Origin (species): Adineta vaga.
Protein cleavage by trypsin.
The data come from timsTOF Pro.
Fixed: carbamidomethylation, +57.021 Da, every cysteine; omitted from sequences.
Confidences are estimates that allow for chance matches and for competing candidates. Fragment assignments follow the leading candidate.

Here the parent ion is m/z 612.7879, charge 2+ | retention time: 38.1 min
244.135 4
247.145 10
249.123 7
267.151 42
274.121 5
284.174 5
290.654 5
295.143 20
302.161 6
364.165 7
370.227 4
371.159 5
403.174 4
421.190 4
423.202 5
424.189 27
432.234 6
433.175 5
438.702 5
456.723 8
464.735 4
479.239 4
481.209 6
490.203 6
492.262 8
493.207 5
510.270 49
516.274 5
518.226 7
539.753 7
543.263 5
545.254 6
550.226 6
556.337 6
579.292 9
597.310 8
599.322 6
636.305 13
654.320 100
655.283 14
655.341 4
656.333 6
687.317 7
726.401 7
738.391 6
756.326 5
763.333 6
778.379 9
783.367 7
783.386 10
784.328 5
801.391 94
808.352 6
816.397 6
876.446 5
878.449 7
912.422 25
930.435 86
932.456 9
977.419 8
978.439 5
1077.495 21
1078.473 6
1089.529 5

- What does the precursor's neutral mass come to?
  Neutral mass: 1223.561 Da; formula: (m/z − 1.00728) × 2.

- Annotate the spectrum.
  284.174 y(2) +HK; 510.270 y(4) +PE; 597.310 y(5) +S; 654.320 y(6) +G; 801.391 y(7) +F; 930.435 y(8) +E; 1077.495 y(9) +F; 295.143 b(2) +FF; 424.189 b(3) +E; 1078.473 b(9); 492.262 y(4)-H2O; 579.292 y(5)-H2O; 636.305 y(6)-H2O; 783.386 y(7)-H2O; 912.422 y(8)-H2O; 456.723 y(8)-H2O++; 267.151 a(2); 364.165 internal PEH; 371.159 internal GSPE; 481.209 internal FEFG

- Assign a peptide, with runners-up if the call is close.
  FFEFGSPEHK, 99%

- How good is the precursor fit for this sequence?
  The error is +0.1 ppm, given a calculated m/z of 612.7878.

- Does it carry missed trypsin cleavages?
  No missed cleavages.